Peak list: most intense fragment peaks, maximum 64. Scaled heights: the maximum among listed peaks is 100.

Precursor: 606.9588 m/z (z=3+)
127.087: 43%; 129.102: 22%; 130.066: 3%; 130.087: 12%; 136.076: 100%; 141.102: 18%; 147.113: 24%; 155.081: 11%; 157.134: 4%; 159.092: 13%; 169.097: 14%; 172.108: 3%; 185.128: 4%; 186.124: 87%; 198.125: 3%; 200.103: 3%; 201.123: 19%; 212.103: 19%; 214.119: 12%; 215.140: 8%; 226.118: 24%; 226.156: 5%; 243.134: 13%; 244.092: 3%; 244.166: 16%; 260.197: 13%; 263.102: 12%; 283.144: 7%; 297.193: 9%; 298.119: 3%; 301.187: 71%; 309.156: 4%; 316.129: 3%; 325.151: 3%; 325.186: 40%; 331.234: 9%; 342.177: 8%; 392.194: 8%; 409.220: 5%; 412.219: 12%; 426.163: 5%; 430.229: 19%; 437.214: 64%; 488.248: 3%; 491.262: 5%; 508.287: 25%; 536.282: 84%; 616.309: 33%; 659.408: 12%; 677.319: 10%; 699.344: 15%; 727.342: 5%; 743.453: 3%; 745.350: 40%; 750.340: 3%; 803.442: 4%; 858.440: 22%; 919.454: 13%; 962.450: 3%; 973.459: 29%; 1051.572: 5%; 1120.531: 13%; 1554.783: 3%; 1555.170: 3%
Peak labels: 147.113 [y1+], 244.166 [y2+], 301.187 [y3+], 430.229 [y4+], 616.309 [y5+], 745.350 [y6+], 858.440 [y7+], 973.459 [y8+], 1120.531 [y9+], 155.081 [b1+], 212.103 [b2+], 309.156 [b3+], 437.214 [b4+], 536.282 [b5+], 699.344 [b6+], 129.102 [y1-H2O+], 130.087 [y1-NH3+], 226.156 [y2-H2O+], 412.219 [y4-H2O+], 727.342 [y6-H2O+], 127.087 [a1+], 409.220 [a4+], 508.287 [a5+], 198.125 [int(PQ-CO)], 215.140 [int(IE-CO)], 226.118 [int(PQ)], 243.134 [int(IE)], 263.102 [int(FD)], 298.119 [int(EW-H2O)], 316.129 [int(EW)], 325.186 [int(PQV)], 426.163 [int(YFD)], 488.248 [int(PQVY)], 750.340 [int(PQVYFD)], 136.076 [immonium Y], 159.092 [immonium W]
Proposed sequence: (cam)-PGPQVYFDIEWEGPK
ID confidence: 0.90
Modifications: carbamidomethylation on the N-terminus; Elemental formula: C86H119N19O25; Precursor error: -4.3 ppm; Backbone bonds with an ion: 14 of 14; From protein: Peptidyl-prolyl cis-trans isomerase (BJF96_g9547, A0A2J8BQY5); Protein positions: 2-16; Observed mass: 1817.855 Da; Order not fixed by the main ion series: none

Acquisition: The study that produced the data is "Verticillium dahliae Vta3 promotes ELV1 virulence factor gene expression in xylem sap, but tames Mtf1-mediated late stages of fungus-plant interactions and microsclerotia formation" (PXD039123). Organism: Verticillium dahliae JR2. The sample: strain: JR2; material: mycelium; medium: potato dextrose medium; time: 5 days growth; extract: GFP-Trap pull-down eluate. Protein digestion was performed with trypsin. Run on Q Exactive HF. Fragments with a clear isotope pattern were recalculated as singly charged ions.